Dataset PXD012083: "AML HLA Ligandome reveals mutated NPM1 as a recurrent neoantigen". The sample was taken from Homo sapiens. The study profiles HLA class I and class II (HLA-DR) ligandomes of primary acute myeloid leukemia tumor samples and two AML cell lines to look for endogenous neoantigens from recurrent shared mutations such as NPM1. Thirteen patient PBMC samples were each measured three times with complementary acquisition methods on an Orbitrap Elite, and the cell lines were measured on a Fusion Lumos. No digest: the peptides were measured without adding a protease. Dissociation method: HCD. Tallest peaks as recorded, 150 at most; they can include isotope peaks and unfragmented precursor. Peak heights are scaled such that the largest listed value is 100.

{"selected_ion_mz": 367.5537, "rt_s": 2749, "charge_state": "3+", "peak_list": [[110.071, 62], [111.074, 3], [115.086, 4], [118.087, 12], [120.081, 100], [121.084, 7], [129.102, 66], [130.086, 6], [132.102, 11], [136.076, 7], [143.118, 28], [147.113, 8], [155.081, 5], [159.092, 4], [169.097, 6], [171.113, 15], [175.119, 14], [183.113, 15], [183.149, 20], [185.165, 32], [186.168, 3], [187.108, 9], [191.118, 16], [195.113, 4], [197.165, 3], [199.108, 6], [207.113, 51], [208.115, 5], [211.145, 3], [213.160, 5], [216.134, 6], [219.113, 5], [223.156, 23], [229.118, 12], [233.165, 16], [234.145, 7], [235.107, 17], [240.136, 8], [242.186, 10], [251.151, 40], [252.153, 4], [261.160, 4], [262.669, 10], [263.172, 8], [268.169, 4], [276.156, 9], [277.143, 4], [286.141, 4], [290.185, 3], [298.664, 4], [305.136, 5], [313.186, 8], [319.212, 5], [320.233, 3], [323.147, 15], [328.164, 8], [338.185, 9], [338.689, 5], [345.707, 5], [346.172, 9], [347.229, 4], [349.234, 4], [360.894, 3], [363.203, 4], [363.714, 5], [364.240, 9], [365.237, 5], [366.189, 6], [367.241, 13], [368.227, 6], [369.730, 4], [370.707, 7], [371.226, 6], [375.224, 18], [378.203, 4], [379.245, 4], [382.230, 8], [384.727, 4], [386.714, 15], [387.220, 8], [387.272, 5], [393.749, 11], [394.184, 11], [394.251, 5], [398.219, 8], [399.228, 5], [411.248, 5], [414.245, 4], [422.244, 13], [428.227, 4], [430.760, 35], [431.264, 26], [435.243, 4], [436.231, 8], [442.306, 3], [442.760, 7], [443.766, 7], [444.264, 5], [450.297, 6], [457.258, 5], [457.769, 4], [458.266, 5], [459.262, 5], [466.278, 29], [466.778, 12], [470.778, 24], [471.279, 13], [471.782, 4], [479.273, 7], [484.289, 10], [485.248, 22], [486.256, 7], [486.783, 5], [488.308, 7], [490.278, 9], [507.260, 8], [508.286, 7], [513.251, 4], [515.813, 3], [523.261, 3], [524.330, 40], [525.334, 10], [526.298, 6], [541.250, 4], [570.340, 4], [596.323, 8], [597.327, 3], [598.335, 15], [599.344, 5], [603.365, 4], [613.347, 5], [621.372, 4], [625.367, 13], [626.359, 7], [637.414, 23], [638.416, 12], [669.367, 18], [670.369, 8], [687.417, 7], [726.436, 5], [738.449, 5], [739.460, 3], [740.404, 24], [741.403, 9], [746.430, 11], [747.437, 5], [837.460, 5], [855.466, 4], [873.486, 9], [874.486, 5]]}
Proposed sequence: KSFIHIKEV
Est. probability: 0.99
Modified residues: none
Molecular formula: C52H85N13O13
Monoisotopic mass: 1099.6390 Da
Mass error: +0.3 ppm
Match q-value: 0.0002
Protein match: Dedicator of cytokinesis protein 2 (DOCK2, Q92608)
Location: 61-69
Organism: Homo sapiens
Neutral mass: 1099.639 Da
Fragment annotation: imm. H at 110.071; imm. H M+1 at 111.074; y1 at 118.087; imm. F at 120.081; imm. F M+1 at 121.084; b2-NH3 at 199.108; b2 at 216.134; y2-H2O at 229.118; b5-NH3++ at 298.664; y5++ at 313.186; b3-NH3 at 346.172; b3 at 363.203; b6++ at 363.714; y6++ at 369.730; internal IKE at 371.226; y3 at 375.224; internal HIK at 379.245; internal FIH at 398.219; b4-NH3 at 459.262; internal SFIH at 485.248; internal SFIH M+1 at 486.256; y8++ at 486.783; y4 at 488.308; internal HIKE at 508.286; b5-NH3 at 596.323; b5-NH3 M+1 at 597.327; b5 at 613.347; y5 at 625.367; b6 at 726.436; y6 at 738.449